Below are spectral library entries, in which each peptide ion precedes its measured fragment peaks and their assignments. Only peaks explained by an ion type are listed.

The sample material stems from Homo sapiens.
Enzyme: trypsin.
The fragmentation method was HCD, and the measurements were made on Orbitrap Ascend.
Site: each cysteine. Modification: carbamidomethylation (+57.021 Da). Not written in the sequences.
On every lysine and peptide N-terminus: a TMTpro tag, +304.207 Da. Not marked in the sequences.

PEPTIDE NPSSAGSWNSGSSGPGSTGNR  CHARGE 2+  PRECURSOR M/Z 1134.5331
175.119	5	y1
305.215	6	whole tag
391.262	12	a1
419.257	75	b1
447.230	5	y4
516.313	4	b2
534.262	3	y5
603.343	7	b3
672.365	5	b4-H2O
688.337	8	y7
690.376	5	b4
728.329	4	y8-NH3
733.419	5	a5
743.402	3	b5-H2O
745.359	9	y8
761.411	9	b5
818.432	5	b6
832.391	11	y9
877.469	4	a7
905.466	8	b7
919.424	4	y10
925.406	11	y20++
976.448	11	y11
1063.475	13	y12
1091.546	3	b8
1125.525	10	p-H2O++
1126.016	23	p-NH3++
1177.518	15	y13
1205.588	5	b9
1292.618	4	b10
1363.601	12	y14
1436.665	3	b12
1450.618	6	y15
1507.647	22	y16
1523.702	5	b13
1561.649	3	y17-NH3
1578.682	13	y17
1665.721	12	y18
1752.755	7	y19
1831.790	10	y20-H2O
1849.804	100	y20
Probability correct: 99%

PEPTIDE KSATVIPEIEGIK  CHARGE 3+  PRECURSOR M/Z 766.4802
199.108	8	internal-PE-CO
227.103	21	internal-PE
300.154	4	internal-IEG
305.214	4	whole tag
340.186	9	internal-IPE
369.262	6	b1++
448.296	15	b3++
451.320	49	y1
469.230	4	internal-PEIE
489.814	7	b4-H2O++
498.820	59	b4++
526.250	4	internal-PEIEG
539.348	13	b5-H2O++
548.354	100	b5++
564.403	10	y2
604.393	5	y3-NH3
604.896	97	b6++
621.425	40	y3
639.334	4	internal-PEIEGI
653.423	5	b7++
717.943	11	b8++
732.460	7	y4-H2O
750.465	25	y4
863.550	16	y5
895.582	6	b3
992.590	11	y6
996.632	12	b4
1067.704	5	a5
1089.646	86	y7
1095.701	19	b5
1208.785	27	b6
Probability correct: 99%

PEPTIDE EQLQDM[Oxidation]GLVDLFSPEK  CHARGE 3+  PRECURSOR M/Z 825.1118
120.081	13	F immonium
263.070	19	internal-DM[Oxidation]
320.092	15	internal-DM[Oxidation]G
339.211	13	y3++
451.321	36	y1
562.317	37	b2
580.364	29	y2
647.411	11	a3
675.400	61	b3
677.417	100	y3
764.448	46	y4
803.460	56	b4
893.513	10	y5-H2O
911.515	24	y5
918.486	42	b5
1122.541	41	b7
1235.629	15	b8
Probability correct: 99%